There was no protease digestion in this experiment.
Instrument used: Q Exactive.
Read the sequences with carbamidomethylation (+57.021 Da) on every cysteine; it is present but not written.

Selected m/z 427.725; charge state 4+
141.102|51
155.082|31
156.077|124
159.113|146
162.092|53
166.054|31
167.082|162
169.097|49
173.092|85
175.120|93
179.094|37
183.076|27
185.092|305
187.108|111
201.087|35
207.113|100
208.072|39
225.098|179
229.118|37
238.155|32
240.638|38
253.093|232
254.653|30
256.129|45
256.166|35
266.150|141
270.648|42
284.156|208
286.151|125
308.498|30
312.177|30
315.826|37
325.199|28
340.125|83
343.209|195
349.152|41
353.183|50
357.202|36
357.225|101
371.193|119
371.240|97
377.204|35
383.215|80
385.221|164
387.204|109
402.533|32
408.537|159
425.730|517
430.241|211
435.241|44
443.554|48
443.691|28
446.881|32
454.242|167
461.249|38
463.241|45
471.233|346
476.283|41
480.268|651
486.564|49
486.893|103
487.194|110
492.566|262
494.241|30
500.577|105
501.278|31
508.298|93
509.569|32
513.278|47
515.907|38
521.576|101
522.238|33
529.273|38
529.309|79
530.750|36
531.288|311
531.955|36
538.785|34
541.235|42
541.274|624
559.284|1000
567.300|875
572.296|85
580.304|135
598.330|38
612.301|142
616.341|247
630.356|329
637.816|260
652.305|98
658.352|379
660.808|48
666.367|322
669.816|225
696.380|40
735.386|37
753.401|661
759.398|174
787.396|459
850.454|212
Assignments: b5 (559.28), y5 (567.30), y7 (753.40), y4 (480.27), b5-H2O (541.27), y8++ (425.73), b7 (787.40), b6 (658.35), a6 (630.36), y6 (666.37), a5 (531.29), internal PS (185.09), y8 (850.45), y5++ (284.16), a7 (759.40), b4-H2O (454.24), b3 (385.22), internal PS-H2O (167.08), internal VS-CO (159.11), b2 (286.15), y1 (156.08), internal PSVS (371.19), internal VS (187.11), a3 (357.23), internal EA-CO (173.09), y3 (383.22), internal AP-CO (141.10), internal AP (169.10), internal APS (256.13), y4-NH3 (463.24), y9++ (461.25), y4++ (240.64), internal EV (229.12), y7-H2O (735.39), y7++ (377.20), internal EA (201.09), y2 (312.18), internal PAR (325.20), internal EA-H2O (183.08)
Top candidate: REVSSVEAPSVSPARH
Confidence: confident, 99%
PTMs: none
Molecular formula: C71H118N24O25
Calculated mass: 1706.8700 Da
Bonds covered: 13 of 15
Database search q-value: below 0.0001
Taxon: Mus musculus
Order taken from the database: R1-E2